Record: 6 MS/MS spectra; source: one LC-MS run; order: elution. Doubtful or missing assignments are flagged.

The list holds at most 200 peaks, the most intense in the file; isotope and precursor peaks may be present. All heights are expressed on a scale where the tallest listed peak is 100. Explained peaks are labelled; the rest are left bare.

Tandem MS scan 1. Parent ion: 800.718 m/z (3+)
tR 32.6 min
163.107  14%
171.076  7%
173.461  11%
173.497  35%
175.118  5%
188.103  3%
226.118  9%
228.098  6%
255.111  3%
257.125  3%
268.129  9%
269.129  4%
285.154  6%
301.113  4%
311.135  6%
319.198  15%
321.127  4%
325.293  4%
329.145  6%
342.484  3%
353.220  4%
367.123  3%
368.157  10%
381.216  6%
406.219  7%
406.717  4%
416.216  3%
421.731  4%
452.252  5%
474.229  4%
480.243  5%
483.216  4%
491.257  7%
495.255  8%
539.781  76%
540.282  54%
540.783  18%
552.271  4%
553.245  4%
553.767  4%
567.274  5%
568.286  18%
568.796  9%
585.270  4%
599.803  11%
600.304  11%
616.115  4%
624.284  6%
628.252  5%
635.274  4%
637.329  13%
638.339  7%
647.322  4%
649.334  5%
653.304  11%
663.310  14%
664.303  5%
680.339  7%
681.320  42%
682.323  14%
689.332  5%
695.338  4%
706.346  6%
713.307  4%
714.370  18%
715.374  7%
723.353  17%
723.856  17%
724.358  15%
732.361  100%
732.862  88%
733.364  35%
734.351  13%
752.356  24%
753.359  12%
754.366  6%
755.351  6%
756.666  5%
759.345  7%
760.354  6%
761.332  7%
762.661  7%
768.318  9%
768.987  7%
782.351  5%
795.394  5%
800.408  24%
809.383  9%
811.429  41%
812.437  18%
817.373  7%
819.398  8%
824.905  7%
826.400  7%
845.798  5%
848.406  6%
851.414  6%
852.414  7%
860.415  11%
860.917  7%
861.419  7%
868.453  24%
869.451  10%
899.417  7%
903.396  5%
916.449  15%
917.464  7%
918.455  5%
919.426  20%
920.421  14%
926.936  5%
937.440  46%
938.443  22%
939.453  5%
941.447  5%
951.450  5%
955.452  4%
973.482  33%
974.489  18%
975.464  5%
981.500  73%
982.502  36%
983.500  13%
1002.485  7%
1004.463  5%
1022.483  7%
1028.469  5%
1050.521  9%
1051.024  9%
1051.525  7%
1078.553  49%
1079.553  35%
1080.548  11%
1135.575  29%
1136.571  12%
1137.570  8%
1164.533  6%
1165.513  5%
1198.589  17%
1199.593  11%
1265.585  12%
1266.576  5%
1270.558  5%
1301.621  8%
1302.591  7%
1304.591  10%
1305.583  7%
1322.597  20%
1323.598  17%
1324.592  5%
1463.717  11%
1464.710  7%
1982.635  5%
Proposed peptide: unknown

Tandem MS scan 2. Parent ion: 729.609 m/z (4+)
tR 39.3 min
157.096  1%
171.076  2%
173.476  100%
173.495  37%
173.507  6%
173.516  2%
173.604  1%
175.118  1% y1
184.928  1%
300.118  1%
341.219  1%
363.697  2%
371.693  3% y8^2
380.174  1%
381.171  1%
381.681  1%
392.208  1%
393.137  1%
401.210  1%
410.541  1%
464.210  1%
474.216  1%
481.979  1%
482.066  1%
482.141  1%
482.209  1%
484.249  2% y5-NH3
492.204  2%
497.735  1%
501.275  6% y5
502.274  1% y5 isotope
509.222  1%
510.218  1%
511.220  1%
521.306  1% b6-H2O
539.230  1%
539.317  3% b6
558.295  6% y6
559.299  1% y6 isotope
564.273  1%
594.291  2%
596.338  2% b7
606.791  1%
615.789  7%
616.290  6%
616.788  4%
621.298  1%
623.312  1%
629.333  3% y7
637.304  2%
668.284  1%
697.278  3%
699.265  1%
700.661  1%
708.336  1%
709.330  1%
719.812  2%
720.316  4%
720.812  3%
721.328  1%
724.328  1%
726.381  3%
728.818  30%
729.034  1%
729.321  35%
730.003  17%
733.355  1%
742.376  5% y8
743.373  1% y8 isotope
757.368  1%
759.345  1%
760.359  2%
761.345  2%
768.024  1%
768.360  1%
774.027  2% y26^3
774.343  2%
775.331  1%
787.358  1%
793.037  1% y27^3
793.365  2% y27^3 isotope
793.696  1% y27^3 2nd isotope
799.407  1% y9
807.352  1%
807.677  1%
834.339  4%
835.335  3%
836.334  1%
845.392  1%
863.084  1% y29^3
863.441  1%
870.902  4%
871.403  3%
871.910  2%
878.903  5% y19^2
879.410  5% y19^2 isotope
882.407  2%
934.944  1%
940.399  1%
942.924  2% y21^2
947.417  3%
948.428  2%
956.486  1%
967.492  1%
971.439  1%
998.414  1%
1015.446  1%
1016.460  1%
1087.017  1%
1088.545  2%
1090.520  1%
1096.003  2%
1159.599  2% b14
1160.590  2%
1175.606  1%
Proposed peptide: GLTGPIGPP[Oxidation]GPAGAP[Oxidation]GDKGETGP[Oxidation]SGP[Oxidation]AGPTGAR
Estimated confidence: 20%
Other contenders: GLTGPIGP[Oxidation]P[Oxidation]GPAGAP[Oxidation]GDKGETGPSGP[Oxidation]AGPTGAR (confidence 5%); GLTGPIGPP[Oxidation]GP[Oxidation]AGAP[Oxidation]GDKGETGPSGP[Oxidation]AGPTGAR (confidence 5%); none of these (confidence 70%)
The fragments leave the site open.

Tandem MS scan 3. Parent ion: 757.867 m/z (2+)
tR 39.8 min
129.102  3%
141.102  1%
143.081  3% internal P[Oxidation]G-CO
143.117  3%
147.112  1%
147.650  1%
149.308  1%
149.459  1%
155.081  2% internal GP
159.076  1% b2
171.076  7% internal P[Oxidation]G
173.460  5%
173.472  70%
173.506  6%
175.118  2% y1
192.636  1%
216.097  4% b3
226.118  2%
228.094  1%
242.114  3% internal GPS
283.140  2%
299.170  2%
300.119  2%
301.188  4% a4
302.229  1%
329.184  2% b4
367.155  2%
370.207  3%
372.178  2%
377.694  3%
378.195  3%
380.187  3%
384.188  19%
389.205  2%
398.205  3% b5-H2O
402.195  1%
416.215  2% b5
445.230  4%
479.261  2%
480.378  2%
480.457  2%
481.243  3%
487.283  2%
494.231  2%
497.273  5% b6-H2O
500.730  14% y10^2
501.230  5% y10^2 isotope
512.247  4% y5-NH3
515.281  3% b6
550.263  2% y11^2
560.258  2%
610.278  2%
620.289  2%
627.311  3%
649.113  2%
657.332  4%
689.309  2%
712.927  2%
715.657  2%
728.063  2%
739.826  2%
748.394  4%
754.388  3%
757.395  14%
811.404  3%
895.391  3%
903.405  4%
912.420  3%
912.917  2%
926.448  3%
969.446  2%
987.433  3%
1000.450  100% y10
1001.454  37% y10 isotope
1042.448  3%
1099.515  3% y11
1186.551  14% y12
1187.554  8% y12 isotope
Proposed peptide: SAGISVP[Oxidation]GPM[Oxidation]GPSGP[Oxidation]R
Estimated confidence: 15%
Other contenders: SAGISVP[Oxidation]GPM[Oxidation]GP[Oxidation]SGPR (confidence 15%); SAGISVPGP[Oxidation]M[Oxidation]GP[Oxidation]SGPR (confidence 10%); SAGISVPGP[Oxidation]M[Oxidation]GPSGP[Oxidation]R (confidence 10%); none of these (confidence 50%)
The fragments leave the site open.

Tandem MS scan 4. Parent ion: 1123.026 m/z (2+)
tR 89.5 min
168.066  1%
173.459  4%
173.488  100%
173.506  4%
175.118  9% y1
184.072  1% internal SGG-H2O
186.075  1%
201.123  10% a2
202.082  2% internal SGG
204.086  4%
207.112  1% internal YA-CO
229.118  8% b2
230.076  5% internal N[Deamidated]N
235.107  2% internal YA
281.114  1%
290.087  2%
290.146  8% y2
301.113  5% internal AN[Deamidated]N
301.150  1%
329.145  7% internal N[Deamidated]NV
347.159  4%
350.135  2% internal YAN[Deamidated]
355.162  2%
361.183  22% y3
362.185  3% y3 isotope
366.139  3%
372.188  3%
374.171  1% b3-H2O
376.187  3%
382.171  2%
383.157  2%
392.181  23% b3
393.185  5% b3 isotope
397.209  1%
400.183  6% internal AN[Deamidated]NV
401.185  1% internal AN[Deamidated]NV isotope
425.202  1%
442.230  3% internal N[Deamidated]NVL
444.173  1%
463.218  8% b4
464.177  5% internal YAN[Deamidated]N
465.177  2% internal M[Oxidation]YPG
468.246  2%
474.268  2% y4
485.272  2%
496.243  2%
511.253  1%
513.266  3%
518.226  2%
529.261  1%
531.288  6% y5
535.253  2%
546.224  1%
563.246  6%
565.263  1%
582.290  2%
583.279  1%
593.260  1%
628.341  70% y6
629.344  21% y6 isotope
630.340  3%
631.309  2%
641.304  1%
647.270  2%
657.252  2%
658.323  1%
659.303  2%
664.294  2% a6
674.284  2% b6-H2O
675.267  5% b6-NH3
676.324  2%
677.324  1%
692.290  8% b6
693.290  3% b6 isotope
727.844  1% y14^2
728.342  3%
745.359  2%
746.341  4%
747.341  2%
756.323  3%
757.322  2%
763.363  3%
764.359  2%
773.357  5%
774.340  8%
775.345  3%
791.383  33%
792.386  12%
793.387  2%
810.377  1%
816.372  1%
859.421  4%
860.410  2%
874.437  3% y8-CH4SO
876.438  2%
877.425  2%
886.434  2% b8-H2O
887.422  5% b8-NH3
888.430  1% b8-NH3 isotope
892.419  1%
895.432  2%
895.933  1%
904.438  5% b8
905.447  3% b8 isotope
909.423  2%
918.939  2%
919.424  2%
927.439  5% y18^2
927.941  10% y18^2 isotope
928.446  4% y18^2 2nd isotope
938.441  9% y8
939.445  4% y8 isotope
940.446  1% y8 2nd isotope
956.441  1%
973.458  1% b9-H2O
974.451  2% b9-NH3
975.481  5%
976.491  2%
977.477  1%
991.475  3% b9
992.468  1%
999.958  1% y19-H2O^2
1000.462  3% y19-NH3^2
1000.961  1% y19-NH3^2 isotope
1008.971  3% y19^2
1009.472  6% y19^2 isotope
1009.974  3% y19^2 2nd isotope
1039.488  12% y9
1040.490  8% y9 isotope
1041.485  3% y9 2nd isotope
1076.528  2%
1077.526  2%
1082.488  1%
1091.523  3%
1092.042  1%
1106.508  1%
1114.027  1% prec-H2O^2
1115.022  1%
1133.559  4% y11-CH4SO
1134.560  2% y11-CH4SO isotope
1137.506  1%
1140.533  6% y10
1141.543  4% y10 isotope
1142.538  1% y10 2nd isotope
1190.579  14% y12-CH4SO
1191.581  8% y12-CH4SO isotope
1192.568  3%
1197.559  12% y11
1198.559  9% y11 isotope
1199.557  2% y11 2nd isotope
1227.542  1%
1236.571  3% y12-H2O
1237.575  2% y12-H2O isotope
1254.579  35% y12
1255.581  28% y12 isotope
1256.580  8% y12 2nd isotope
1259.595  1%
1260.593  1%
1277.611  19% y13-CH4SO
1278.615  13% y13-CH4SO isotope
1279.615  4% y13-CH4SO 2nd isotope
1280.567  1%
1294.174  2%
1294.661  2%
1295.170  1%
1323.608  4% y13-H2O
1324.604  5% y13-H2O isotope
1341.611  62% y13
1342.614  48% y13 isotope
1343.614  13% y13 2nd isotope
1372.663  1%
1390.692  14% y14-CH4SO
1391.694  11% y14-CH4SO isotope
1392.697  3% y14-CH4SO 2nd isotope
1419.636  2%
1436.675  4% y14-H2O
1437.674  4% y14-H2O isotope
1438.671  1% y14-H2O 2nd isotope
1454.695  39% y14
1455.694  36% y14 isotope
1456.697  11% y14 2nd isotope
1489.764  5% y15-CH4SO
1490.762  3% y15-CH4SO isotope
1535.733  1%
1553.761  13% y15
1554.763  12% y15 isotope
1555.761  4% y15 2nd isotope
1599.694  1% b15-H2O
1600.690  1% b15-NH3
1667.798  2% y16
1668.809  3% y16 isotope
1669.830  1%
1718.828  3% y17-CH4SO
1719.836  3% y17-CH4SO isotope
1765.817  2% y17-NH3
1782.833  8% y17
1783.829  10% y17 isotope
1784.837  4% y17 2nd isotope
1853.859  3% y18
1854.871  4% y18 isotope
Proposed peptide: DLYAN[Deamidated]NVLSGGTTM[Oxidation]YPGIADR
Estimated confidence: 70%
Other contenders: DLYANN[Deamidated]VLSGGTTM[Oxidation]YPGIADR (confidence 30%)
The fragments leave the site open.

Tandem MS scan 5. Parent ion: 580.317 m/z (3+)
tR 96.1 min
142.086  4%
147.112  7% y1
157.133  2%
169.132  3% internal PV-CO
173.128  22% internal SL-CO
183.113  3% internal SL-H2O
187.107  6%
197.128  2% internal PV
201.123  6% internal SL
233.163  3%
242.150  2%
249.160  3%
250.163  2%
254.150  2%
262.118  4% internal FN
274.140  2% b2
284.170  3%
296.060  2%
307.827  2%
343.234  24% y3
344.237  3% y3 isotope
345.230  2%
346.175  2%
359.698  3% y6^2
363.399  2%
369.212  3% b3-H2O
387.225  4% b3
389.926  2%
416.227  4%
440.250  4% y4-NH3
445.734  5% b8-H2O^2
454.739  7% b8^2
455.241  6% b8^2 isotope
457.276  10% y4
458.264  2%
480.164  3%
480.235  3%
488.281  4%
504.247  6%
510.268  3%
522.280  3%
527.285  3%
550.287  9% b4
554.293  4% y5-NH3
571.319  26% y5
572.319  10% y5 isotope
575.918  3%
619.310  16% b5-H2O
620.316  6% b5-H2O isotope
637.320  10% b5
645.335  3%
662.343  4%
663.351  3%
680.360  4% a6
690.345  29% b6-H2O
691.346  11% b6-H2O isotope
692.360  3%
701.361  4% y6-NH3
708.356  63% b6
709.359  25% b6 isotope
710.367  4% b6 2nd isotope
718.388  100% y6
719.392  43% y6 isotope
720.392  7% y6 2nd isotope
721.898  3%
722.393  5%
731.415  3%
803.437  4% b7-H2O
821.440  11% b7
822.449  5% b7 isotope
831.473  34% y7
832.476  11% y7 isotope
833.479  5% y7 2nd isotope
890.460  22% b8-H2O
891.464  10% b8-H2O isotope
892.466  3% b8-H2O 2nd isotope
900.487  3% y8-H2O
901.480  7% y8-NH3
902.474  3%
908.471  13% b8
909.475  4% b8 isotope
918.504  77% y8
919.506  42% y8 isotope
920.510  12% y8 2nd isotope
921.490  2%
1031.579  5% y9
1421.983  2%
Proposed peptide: K[Carboxymethyl]SLYSAISLFNNPVK
Estimated confidence: 75%
Other contenders: none of these (confidence 25%)

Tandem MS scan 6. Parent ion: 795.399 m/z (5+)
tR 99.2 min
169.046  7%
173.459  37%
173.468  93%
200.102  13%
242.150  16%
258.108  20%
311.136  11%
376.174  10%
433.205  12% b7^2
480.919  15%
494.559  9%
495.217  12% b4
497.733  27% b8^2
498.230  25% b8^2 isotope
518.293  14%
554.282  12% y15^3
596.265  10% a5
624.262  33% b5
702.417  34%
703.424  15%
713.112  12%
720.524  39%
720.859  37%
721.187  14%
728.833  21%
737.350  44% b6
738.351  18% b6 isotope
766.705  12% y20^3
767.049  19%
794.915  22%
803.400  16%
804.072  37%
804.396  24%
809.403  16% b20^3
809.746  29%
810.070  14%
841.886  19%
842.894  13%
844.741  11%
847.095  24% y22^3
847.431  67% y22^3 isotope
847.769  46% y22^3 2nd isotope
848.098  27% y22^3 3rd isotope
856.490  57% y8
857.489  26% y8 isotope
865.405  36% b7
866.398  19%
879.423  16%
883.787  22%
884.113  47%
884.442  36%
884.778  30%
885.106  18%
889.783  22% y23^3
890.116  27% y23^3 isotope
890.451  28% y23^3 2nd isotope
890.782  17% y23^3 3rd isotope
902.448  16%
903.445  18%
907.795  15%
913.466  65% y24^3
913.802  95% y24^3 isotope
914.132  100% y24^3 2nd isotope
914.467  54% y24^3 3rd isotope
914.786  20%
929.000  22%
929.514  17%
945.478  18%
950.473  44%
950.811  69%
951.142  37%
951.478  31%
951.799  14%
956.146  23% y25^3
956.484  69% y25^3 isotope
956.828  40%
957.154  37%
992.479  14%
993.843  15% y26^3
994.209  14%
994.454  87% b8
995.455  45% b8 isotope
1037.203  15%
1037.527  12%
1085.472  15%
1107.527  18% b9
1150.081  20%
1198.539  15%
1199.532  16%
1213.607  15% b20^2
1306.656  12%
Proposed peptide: LHDEEIQELQAQIQEQH[Oxidation]VQIDM[Oxidation]DVSKPDLTAALR
Estimated confidence: 30%
Other contenders: none of these (confidence 70%)

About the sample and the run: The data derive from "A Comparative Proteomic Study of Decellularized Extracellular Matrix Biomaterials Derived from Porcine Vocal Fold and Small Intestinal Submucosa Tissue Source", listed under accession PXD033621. The sample analysed here came from Sus scrofa. Digestion: trypsin. Instrument of acquisition: Orbitrap Fusion.